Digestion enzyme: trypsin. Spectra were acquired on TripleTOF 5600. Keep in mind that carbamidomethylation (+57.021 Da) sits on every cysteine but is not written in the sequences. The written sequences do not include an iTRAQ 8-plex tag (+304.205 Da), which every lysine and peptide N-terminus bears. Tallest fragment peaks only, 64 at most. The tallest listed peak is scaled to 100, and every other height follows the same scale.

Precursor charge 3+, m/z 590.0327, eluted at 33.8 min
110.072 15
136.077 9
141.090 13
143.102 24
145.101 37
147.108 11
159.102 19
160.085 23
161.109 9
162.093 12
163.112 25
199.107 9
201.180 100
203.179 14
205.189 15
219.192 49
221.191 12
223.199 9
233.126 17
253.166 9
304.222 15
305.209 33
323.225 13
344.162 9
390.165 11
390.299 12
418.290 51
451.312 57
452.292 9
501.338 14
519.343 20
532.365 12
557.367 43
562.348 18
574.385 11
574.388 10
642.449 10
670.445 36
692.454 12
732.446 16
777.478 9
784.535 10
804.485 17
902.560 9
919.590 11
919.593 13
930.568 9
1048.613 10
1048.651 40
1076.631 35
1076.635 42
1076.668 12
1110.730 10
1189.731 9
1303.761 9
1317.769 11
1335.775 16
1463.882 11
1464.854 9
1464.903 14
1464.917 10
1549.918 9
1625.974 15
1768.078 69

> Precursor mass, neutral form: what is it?
1767.076 Da, where the mass equals 3 times (m/z − 1.00728).

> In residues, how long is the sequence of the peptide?
A total of 9 residues.

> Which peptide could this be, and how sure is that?
1) IRLPYELQK - secure

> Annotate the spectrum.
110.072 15 ?
136.077 9 imm. Y
141.090 13 ?
143.102 24 ?
145.101 37 ?
147.108 11 ?
159.102 19 ?
160.085 23 ?
161.109 9 ?
162.093 12 ?
163.112 25 ?
199.107 9 ?
201.180 100 ?
203.179 14 ?
205.189 15 ?
219.192 49 ?
221.191 12 ?
223.199 9 ?
233.126 17 ?
253.166 9 ?
304.222 15 ?
305.209 33 whole tag
323.225 13 ?
344.162 9 ?
390.165 11 PYE internal
390.299 12 a1
418.290 51 b1
451.312 57 y1
452.292 9 ?
501.338 14 ?
519.343 20 ?
532.365 12 ?
557.367 43 b2-NH3
562.348 18 y2-NH3
574.385 11 ?
574.388 10 b2
642.449 10 ?
670.445 36 b3-NH3
692.454 12 y3
732.446 16 ?
777.478 9 ?
784.535 10 b4
804.485 17 y4-NH3
902.560 9 ?
919.590 11 ?
919.593 13 ?
930.568 9 b5-NH3
1048.613 10 ?
1048.651 40 ?
1076.631 35 ?
1076.635 42 b6
1076.668 12 ?
1110.730 10 ?
1189.731 9 b7
1303.761 9 ?
1317.769 11 b8
1335.775 16 ?
1463.882 11 ?
1464.854 9 ?
1464.903 14 ?
1464.917 10 ?
1549.918 9 ?
1625.974 15 ?
1768.078 69 precursor

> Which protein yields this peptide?
Heat shock 70 kDa protein 4L (Hspa4l, P48722), residues 85 to 93.

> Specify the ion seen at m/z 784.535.
The identity of the m/z 784.535 peak is b4: the first 4 residues (IRLP), charge 1+.

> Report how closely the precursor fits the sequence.
Computed m/z 590.0362, giving -6.0 ppm error.

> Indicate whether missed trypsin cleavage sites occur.
Missed sites: 1, after R2.